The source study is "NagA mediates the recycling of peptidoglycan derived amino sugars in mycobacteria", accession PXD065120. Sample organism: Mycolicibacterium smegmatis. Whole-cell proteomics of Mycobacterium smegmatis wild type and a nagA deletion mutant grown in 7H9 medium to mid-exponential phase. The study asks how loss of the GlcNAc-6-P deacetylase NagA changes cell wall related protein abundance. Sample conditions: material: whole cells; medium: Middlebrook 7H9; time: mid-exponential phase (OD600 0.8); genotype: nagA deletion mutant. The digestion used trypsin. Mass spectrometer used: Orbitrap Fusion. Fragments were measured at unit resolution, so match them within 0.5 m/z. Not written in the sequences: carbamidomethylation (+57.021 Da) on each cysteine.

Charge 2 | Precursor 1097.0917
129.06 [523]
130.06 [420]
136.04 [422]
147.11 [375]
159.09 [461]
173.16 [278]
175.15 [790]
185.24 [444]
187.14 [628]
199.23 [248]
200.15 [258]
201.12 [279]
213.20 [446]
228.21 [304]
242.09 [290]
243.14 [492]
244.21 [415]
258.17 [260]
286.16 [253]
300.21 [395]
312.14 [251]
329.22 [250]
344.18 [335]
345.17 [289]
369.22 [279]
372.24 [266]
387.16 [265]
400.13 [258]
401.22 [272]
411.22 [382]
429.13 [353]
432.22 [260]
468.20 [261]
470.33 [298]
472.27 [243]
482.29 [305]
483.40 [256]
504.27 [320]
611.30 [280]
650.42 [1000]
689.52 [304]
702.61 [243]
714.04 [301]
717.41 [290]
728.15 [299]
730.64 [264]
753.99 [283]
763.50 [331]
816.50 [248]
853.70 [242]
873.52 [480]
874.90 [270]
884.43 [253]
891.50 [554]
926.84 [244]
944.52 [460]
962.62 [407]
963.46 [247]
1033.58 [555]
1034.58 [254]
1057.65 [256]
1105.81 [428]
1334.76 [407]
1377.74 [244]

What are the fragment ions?
147.11 (y1), 482.29 (y4), 650.42 (y6), 763.50 (y7), 891.50 (y9), 962.62 (y10), 1033.58 (y11), 1334.76 (y14), 187.14 (b2), 300.21 (b3), 429.13 (b4), 129.06 (y1-H2O), 228.21 (y2-H2O), 816.50 (y8-H2O), 873.52 (y9-H2O), 944.52 (y10-H2O), 411.22 (b4-H2O), 159.09 (a2), 401.22 (a4), 963.46 (y10 iso1), 1034.58 (y11 iso1)

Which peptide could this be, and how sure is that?
SVLEETSLSDVAAGALPAHVVK [99%]

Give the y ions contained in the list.
y1, y4, y6, y7, y9, y10, y11 and y14.

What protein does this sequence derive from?
Rrf2 family protein (Putative transcriptional regulator) (MSMEG_4974, A0R237), residues 120 to 141.

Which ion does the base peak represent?
mz=650.42; ion=y6; description=the last 6 residues (PAHVVK), charge 1+